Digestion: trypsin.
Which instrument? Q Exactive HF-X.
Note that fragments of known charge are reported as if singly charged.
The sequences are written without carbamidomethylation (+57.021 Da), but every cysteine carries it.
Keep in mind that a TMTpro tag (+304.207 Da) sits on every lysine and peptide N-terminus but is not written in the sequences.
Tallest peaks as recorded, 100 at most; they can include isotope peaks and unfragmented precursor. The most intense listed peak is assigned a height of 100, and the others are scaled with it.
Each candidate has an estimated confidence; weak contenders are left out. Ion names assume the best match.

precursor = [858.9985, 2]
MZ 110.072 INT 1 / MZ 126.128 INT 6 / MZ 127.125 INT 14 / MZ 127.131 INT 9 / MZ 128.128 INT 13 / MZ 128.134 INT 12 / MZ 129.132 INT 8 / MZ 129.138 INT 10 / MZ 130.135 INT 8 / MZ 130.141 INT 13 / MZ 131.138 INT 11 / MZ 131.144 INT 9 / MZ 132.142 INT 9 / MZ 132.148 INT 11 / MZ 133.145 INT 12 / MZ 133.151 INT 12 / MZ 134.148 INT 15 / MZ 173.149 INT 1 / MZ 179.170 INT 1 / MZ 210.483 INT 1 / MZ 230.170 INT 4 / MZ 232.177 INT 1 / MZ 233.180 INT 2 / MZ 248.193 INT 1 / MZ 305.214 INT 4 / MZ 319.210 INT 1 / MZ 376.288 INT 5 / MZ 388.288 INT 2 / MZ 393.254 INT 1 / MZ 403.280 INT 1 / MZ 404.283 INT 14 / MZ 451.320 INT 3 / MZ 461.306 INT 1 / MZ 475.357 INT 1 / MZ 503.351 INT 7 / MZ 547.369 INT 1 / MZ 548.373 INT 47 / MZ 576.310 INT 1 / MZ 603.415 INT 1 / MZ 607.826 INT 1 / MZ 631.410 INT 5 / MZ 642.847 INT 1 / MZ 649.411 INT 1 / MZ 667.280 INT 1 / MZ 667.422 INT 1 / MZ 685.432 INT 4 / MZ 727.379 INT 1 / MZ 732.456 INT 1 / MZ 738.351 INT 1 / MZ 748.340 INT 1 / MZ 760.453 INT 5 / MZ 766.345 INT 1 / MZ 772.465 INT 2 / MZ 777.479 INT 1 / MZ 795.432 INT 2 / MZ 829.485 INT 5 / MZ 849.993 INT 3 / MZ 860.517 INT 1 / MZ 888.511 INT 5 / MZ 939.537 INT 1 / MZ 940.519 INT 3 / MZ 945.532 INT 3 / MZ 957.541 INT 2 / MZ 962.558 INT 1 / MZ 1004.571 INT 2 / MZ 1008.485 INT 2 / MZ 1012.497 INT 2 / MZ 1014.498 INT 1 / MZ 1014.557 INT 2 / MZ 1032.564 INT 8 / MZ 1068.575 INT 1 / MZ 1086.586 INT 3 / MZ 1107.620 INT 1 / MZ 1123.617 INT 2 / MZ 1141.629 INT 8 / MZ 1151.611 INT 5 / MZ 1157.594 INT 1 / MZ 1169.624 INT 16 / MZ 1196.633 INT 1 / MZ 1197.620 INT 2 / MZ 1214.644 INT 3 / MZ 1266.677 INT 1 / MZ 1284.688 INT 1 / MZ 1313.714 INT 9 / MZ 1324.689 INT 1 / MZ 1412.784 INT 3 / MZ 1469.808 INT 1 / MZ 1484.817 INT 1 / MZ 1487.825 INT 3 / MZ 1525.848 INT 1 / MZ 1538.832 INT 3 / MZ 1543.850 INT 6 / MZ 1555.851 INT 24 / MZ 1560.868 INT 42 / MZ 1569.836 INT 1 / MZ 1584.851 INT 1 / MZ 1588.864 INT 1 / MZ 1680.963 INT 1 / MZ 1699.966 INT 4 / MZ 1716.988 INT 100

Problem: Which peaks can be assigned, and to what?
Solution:
y(1): 451.32
y(2): 548.37
y(3): 685.43
y(4): 772.47
y(5): 829.49
y(6): 957.54
y(7): 1086.59
y(8): 1214.64
y(8)^2: 607.83
y(9): 1313.71
b(1): 404.28
b(2): 503.35
b(3): 631.41
b(4): 760.45
b(5): 888.51
b(6): 945.53
b(7): 1032.56
b(8): 1169.62
b(9): 1266.68
y(3)-H2O: 667.42
y(6)-H2O: 939.54
y(6)-NH3: 940.52
y(7)-H2O: 1068.58
y(8)-H2O: 1196.63
y(8)-NH3: 1197.62
b(7)-H2O: 1014.56
b(8)-H2O: 1151.61
b(8)-H2O^2: 576.31
a(1): 376.29
a(2): 475.36
a(3): 603.42
a(4): 732.46
a(5): 860.52
a(7): 1004.57
a(8): 1141.63
p-H2O^2: 849.99
p: 1716.99
H immonium: 110.07
tag ion: 305.21
reporter: 126.13
reporter: 127.13
reporter: 127.13
reporter: 128.13
reporter: 128.13
reporter: 129.13
reporter: 129.14
reporter: 130.14
reporter: 130.14
reporter: 131.14
reporter: 131.14
reporter: 132.14
reporter: 132.15
reporter: 133.15
reporter: 133.15
reporter: 134.15

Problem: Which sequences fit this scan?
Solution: VVQEQGSHPK
How sure: 0.99

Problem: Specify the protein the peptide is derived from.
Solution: Myosin-9 (MYH9, A0A9F2QYK1), residues 546 to 555.

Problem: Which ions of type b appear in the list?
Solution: b1, b2, b3, b4, b5, b6, b7, b8 and b9.

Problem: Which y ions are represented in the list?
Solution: y1, y2, y3, y4, y5, y6, y7, y8 and y9.